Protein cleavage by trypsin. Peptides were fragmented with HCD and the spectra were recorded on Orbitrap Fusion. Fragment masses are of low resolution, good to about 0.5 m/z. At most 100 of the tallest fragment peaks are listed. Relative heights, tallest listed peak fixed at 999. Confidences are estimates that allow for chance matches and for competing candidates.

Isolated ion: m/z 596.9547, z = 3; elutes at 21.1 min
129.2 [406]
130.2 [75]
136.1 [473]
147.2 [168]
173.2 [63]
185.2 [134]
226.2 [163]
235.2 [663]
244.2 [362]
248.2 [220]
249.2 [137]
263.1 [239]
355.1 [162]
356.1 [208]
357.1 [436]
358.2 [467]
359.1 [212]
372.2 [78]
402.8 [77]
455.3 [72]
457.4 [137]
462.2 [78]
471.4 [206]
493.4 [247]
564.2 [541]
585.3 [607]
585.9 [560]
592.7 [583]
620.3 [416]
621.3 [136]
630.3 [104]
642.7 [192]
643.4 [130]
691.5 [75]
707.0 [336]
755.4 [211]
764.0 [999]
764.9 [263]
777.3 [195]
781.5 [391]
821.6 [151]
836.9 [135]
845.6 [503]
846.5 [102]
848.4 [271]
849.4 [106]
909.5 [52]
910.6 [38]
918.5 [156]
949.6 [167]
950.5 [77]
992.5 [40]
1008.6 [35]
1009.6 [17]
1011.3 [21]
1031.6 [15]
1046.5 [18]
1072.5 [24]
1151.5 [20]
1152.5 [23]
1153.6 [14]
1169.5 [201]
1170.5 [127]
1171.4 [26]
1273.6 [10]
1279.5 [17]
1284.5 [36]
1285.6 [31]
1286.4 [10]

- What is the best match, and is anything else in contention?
  VYNKDPSHAFNHMTK (almost certain, 99%)

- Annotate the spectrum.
  147.2 (y1) | 248.2 (y2) | 630.3 (y5) | 777.3 (y6) | 848.4 (y7) | 493.4 (y8^2) | 1072.5 (y9) | 358.2 (y9^3) | 1169.5 (y10) | 585.3 (y10^2) | 1284.5 (y11) | 642.7 (y11^2) | 707.0 (y12^2) | 764.0 (y13^2) | 845.6 (y14^2) | 564.2 (y14^3) | 263.1 (b2) | 620.3 (b5) | 402.8 (b7^2) | 471.4 (b8^2) | 1273.6 (b11) | 129.2 (y1-H2O) | 1152.5 (y10-NH3) | 462.2 (b8-H2O^2) | 235.2 (a2) | 136.1 (imm. Y) | 621.3 (b5+i) | 849.4 (y7+i) | 1153.6 (y10-NH3+i) | 1170.5 (y10+i) | 1285.6 (y11+i)

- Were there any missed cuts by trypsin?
  Uncut after K4; total 1.

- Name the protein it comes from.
  Sickle tail protein (Skt, A2AQ25), residues 261 to 275 (other genes whose proteins hold it: 1).

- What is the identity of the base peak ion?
  The ion y13^2 gives the peak at m/z 764.0; it corresponds to the last 13 residues (NKDPSHAFNHMTK), charge 2+.